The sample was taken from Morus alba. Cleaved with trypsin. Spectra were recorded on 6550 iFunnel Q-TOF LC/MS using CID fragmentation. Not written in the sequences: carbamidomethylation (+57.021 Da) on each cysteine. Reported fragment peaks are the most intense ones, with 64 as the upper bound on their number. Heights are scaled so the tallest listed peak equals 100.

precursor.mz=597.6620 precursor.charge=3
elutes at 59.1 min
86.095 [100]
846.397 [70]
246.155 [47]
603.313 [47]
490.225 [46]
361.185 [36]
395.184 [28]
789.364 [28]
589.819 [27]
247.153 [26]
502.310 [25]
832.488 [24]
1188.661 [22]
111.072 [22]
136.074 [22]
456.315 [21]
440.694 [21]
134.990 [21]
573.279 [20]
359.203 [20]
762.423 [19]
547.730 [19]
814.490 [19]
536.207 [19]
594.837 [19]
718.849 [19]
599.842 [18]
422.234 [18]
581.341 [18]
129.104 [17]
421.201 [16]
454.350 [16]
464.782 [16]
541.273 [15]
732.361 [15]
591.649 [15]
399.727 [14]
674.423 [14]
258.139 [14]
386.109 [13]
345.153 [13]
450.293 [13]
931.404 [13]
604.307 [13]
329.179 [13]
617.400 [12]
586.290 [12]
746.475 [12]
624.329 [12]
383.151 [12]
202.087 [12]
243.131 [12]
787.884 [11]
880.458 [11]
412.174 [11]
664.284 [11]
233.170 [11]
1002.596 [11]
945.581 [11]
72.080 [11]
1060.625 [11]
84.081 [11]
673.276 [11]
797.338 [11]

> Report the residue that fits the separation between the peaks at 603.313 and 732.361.
Observed 129.048, residue mass 129.043, matched to glutamate (E).

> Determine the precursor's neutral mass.
The neutral mass is 1789.964 Da, from (m/z − 1.00728) × 3.

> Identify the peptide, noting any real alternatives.
1. KILVYGASLGGEIEDAR | 99%

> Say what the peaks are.
72.080 Imm-V | 84.081 Imm-K-NH3 | 86.095 Imm-L/I | 136.074 Imm-Y | 243.131 internal-EI | 246.155 y(2) | 329.179 internal-GASL | 361.185 y(3) | 395.184 y(7)++ | 464.782 b(9)-NH3++ | 490.225 y(4) | 586.290 y(5)-NH3 | 591.649 parent-H2O+++ | 594.837 b(12)++ | 603.313 y(5) | 617.400 b(5) | 674.423 b(6) | 718.849 y(14)++ | 732.361 y(6) | 789.364 y(7) | 814.490 b(8)-H2O | 832.488 b(8) | 846.397 y(8) | 945.581 b(9) | 1002.596 b(10) | 1188.661 b(12)